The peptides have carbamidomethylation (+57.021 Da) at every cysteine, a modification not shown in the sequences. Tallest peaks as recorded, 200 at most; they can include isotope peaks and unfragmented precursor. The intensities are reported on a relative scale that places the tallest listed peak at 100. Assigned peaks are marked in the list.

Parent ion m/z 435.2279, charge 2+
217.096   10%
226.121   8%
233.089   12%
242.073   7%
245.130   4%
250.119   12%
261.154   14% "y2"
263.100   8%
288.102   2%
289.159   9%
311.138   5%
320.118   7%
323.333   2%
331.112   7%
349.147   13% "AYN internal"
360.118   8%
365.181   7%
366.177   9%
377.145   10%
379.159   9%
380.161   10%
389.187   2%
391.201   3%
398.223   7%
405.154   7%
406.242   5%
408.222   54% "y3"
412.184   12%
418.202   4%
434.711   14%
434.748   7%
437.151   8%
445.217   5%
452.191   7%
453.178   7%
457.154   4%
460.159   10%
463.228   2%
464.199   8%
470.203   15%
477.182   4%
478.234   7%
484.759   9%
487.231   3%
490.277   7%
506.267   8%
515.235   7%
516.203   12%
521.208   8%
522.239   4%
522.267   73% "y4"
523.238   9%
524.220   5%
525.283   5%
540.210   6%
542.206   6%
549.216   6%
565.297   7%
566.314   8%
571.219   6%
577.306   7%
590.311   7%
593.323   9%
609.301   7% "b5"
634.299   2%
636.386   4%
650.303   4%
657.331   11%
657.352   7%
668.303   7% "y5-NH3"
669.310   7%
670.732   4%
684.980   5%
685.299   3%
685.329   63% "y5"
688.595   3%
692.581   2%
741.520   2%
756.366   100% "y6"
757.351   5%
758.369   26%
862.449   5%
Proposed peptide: LAYNFNK
Confidence: secure
Modified residues: none | Calculated monoisotopic mass: 868.4443 Da | Mass error: -3.5 ppm | Explained intensity: 39% | Bonds covered: 5 of 6 | Neutral mass: 868.441 Da

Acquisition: Sample organism: Flavobacterium johnsoniae. Conditions of this sample: medium: CYE medium. The proteins had been digested by trypsin. Data acquired on timsTOF Pro.